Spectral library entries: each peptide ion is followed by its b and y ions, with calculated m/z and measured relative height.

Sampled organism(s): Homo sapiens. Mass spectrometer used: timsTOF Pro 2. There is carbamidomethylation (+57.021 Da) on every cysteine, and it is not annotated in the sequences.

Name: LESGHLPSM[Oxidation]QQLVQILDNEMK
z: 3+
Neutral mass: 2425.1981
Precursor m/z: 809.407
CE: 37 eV
 m/z (Th)      Int.     label
 521.2388        31        y4
 612.7875        78     b11^2
 637.3304        21        b6
 669.3295        75     b12^2
 749.3498       100        y6
 862.4339        75        y7
 895.9771        11     b16^2
 990.4924        45        y8
1089.5609        29        y9

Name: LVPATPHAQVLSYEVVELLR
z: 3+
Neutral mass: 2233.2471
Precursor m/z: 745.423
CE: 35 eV
 m/z (Th)      Int.     label
 315.2027        49      y5^2
 364.7369        50      y6^2
 401.2871        17        y3
 429.2582        47      y7^2
 458.2560        11      b9^2
 510.7899        44      y8^2
 530.3297        55        y4
 610.8479        45     y10^2
 629.3981        42        y5
 716.4090        18        b7
 724.4114        78     y12^2
 728.4665        75        y6
 803.4354        24     b15^2
 857.5091        69        y7
 876.9858        70     y15^2
 915.5047        33        b9
 927.5096        26     y16^2
 963.0282        36     y17^2
1011.5546       100     y18^2
1020.5724        40        y8
1107.6045        83        y9
1127.6571        27       b11
1220.6885        10       y10
1518.8527         5       y13

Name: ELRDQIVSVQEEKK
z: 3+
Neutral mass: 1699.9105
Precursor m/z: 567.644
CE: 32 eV
 m/z (Th)      Int.     label
 275.2078        54        y2
 514.2620        82        b4
 533.2930        48        y4
 642.3206        85        b5
 661.3515       100        y5
 729.8992        54     y12^2
 755.4046        87        b6
 760.4199        78        y6
 786.4412        61     y13^2
 847.4520        75        y7
 854.4730        36        b7
 941.5051        10        b8
 946.5204        57        y8
1040.5735        64        b9

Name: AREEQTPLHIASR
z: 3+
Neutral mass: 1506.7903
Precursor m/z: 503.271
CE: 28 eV
 m/z (Th)      Int.     label
 228.1455        39        b2
 262.1510        34        y2
 292.1692        54      y5^2
 333.1881        50        y3
 358.1721        58      b6^2
 397.2376       100      y7^2
 406.6985        65      b7^2
 446.2722        73        y4
 486.2307        65        b4
 531.7700        63      b9^2
 576.3120        47     y10^2
 583.3311        74        y5
 588.3120        55     b10^2
 614.2892        92        b5
 623.8306        53     b11^2
 640.8333        54     y11^2
 696.4152        66        y6
 715.3369        54        b6
 793.4679        39        y7
 925.4738        82        b8

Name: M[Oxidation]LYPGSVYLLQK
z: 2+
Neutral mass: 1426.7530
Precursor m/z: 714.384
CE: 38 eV
 m/z (Th)      Int.     label
 388.2554       100        y3
 424.1901        81        b3
 501.3395        24        y4
 664.4028        69        y5
 763.4713        86        y6
 764.3647        80        b7
 850.5033        23        y7
 907.5247        31        y8
 927.4280        67        b8
1004.5775        79        y9
1153.5962        81       b10
1167.6409        46       y10

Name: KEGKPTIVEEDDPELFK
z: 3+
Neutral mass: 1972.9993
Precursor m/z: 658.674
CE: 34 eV
 m/z (Th)      Int.     label
 377.7265        49      b7^2
 407.2653        77        y3
 432.2109        57      y7^2
 443.2613       100        b4
 491.7820        58      b9^2
 536.3079        49        y4
 540.3140        40        b5
 556.3033        34     b10^2
 613.8168        66     b11^2
 633.3607        36        y5
 641.3617        69        b6
 671.3303        65     b12^2
 748.3876        45        y6
 754.4457        71        b7
 766.3799        69     y13^2
 784.3779        59     b14^2
 840.9200        58     b15^2
 853.5142        37        b8
 863.4146        19        y7
 982.5568        35        b9
 992.4571        38        y8
1111.5994        44       b10
1121.4998        65        y9
1220.5681        57       y10
1226.6263        31       b11
1341.6532        30       b12

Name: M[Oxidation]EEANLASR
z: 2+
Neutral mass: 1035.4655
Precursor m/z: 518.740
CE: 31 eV
 m/z (Th)      Int.     label
 333.1881        75        y3
 560.3151        62        y5
 591.2079        55        b5
 631.3522       100        y6
 760.3948        81        y7
 889.4374        36        y8

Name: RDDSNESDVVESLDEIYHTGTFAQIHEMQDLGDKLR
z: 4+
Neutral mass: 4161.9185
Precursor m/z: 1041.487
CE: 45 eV
 m/z (Th)      Int.     label
 416.2980        47        y3
 816.4574        20        y7
 944.5160        77        y8
1018.4072        52        b9
1052.4587        63     b18^2
1075.5564        10        y9
1117.4756        30       b10
1359.1531       100     y23^2

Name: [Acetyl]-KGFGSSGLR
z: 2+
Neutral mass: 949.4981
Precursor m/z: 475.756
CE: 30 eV
 m/z (Th)      Int.     label
 288.2030        33        y2
 375.2027        39        b3
 432.2565        42        y4
 519.2885        35        y5
 576.3100       100        y6
 606.2882        29        b6
 663.3097        45        b7
 723.3784        82        y7